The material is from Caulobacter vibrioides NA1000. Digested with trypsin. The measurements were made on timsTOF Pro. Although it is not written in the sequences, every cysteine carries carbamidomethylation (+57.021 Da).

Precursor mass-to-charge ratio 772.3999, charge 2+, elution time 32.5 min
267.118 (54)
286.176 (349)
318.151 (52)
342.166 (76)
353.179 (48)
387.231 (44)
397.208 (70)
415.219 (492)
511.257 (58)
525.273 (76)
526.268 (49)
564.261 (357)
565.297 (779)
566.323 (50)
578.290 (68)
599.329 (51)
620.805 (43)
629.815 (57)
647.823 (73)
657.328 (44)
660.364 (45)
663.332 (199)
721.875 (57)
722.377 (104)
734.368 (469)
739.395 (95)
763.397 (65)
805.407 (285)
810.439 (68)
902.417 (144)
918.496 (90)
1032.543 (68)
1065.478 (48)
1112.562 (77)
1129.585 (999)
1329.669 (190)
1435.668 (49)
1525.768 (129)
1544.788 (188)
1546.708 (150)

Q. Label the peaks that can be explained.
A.
| m/z | ion |
|---|---|
| 564.261 | y6 |
| 663.332 | y7 +V |
| 734.368 | y8 +A |
| 805.407 | y9 +A |
| 918.496 | y10 +L |
| 1032.543 | y11 +N |
| 1129.585 | y12 +P |
| 565.297 | y12^2+ |
| 629.815 | y13^2+ +E |
| 1329.669 | y14 +A |
| 721.875 | y15^2+ +L |
| 286.176 | b3 +TLA |
| 415.219 | b4 +E |
| 739.395 | b7 +PNL |
| 810.439 | b8 +A |
| 1112.562 | y12-NH3 |
| 620.805 | y13-H2O^2+ |
| 397.208 | b4-H2O |
| 722.377 | b7-NH3 |
| 763.397 | precursor-H2O^2+ |

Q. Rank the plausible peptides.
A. TLAEPNLAAVSGESGK
Reliability: 0.99

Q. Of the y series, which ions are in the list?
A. y6, y7, y8, y9, y10, y11, y12, y13, y14 and y15.